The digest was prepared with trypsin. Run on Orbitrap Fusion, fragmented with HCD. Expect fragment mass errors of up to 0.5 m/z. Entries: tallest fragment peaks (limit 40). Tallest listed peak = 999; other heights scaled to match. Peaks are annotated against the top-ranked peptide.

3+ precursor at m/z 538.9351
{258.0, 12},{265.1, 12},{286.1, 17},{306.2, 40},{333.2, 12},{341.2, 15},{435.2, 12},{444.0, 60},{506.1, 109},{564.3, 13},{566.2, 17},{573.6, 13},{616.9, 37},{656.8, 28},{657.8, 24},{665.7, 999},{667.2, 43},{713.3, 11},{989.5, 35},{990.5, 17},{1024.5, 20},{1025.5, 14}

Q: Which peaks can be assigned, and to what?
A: 306.2: y2 +MR | 435.2: y3 +E | 564.3: y4 +E | 989.5: y9 | 616.9: y11++ +SR | 665.7: y12++ +P | 444.0: y12+++ | 286.1: b3 +DGL | 990.5: y9 isotope

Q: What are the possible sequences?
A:
1) DGLPSRPGAVTEEMR 0.99

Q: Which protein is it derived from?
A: Exportin-T (PSD, Q7PC79), residues 786 to 800; it is shared, with other genes numbering 3.

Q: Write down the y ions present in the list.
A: y2, y3, y4, y9, y11 and y12.

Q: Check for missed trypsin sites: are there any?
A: None present.